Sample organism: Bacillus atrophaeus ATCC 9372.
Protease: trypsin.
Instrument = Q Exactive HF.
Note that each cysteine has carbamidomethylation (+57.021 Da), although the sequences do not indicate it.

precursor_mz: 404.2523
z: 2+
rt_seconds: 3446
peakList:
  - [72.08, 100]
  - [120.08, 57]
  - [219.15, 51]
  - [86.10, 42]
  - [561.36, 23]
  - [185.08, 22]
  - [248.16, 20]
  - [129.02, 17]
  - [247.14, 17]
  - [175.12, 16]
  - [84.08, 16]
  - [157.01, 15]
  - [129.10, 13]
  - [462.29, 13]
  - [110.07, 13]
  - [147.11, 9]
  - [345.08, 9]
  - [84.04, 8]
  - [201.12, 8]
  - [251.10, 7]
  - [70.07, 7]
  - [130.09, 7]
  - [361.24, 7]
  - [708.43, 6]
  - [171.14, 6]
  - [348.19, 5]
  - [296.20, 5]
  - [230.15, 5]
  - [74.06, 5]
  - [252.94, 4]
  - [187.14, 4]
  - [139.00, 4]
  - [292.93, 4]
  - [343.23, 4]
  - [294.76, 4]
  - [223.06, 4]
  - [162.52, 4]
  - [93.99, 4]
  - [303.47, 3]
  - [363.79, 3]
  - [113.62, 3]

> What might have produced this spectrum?
VFVTITK, 99%

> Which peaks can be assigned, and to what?
72.08 (V immonium), 120.08 (F immonium), 219.15 (a2+), 86.10 (L/I immonium), 561.36 (y5+), 248.16 (y2+), 247.14 (b2+), 84.08 (K-NH3 immonium), 129.10 (y1-H2O+), 462.29 (y4+), 147.11 (y1+), 201.12 (int. VT), 130.09 (y1-NH3+), 361.24 (y3+), 708.43 (y6+), 348.19 (int. FVT), 230.15 (y2-H2O+), 74.06 (T immonium), 343.23 (y3-H2O+)

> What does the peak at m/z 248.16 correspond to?
The peak at m/z 248.16 belongs to y2+, i.e. the last 2 residues (TK), charge 1+.

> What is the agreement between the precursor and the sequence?
The computed m/z is 404.2524; the error is therefore -0.2 ppm.